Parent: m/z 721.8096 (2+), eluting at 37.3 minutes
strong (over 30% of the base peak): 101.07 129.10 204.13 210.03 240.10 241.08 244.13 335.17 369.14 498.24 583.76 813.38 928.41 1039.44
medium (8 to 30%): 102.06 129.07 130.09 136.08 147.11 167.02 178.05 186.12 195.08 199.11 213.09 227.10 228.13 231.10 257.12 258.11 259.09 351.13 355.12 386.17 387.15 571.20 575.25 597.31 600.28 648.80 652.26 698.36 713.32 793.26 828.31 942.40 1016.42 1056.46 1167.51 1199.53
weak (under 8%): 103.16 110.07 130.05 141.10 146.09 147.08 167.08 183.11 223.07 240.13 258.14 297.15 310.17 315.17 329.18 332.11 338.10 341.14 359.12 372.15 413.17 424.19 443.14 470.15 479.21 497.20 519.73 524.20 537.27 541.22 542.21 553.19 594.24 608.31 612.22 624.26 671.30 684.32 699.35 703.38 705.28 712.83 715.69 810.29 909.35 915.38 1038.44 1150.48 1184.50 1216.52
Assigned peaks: y1 +K 147.11; y2 +G 204.13; y3 +M 335.17; y4 +Y 498.24; y5 +V 597.31; y6 +T 698.36; y7 +D 813.38; y8 +D 928.41; y9 +Q 1056.46; b2 +EE 259.09; b3 +Q 387.15; y1-H2O 129.10; y1-NH3 130.09; y2-H2O 186.12; y9-NH3 1039.44; y9-H2O 2+ 519.73; y10-NH3 1167.51; y10-H2O 2+ 583.76; b2-H2O 241.08; b3-H2O 369.14; b4-H2O 497.20; b5-H2O 612.22; b7-H2O 828.31; a1 102.06; a2 231.10; int(EQ-H2O) 240.10; int(QQ) 257.12; int(EQ) 258.11; int(DDT) 332.11; int(QDD) 359.12; int(QQD) 372.15; int(EQQ) 386.17; immonium Q 101.07; immonium Y 136.08
Likeliest peptide: EEQQDDTVYMGK [near certain]
Molecular formula: C59H91N15O25S
Calculated mass: 1441.6031 Da
Precursor mass error: +1.1 ppm
Bond coverage: 10 of 11
Protein's organism: Homo sapiens

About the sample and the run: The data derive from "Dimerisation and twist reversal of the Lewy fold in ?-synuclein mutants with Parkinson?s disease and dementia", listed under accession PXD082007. The sample under study is from Homo sapiens. Sample conditions: material: brain; extract: sarkosyl-insoluble fraction; clinical group: Parkinson's disease; method: label-free LC-MS/MS, Q Exactive Plus. enzyme=trypsin. The experiment used HCD for fragmentation.